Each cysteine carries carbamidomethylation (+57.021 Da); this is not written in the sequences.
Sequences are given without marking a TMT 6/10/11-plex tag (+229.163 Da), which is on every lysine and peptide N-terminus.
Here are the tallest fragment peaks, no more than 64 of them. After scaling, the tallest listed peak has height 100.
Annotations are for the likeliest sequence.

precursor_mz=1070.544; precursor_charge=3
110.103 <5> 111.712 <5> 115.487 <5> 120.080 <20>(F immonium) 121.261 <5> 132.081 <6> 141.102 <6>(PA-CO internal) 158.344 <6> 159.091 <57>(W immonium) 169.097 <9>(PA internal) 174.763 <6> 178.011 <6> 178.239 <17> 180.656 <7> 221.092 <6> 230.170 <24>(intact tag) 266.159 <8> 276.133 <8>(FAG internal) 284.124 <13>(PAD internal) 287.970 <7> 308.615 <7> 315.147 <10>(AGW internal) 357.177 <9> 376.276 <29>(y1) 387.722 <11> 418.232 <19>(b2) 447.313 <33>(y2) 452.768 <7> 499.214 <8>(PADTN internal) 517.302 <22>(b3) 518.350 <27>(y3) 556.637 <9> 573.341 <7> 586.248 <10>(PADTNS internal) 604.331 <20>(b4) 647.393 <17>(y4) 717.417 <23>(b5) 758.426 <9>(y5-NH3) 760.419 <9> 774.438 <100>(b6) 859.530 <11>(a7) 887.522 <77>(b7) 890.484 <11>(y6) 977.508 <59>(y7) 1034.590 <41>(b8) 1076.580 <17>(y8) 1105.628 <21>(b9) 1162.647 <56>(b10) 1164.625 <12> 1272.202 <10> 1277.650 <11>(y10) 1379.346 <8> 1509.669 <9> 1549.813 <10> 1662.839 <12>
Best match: GMVSLGIFAGWAEPADTNSVSDQEAAK
Match confidence: 0.99
Next best: -
Modifications: only the fixed ones
Formula: C135[13C]8H223N33[15N]2O46S
Calculated mass: 3208.6116 Da
Bonds covered: 17 of 26
From protein: Glucosylceramidase beta 3 (gene/pseudogene) (GBA3, A0ABI7ZG03)
Taxon: Felis catus
Order taken from the database: G1-M2, W11-T17, N18-S19, D22-Q23

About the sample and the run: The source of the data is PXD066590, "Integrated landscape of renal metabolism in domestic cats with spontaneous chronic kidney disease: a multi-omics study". The specimen is from Felis catus. Conditions of this sample: material: kidney medulla. Peptides were produced with trypsin as the protease. Instrument used: Orbitrap Fusion Lumos.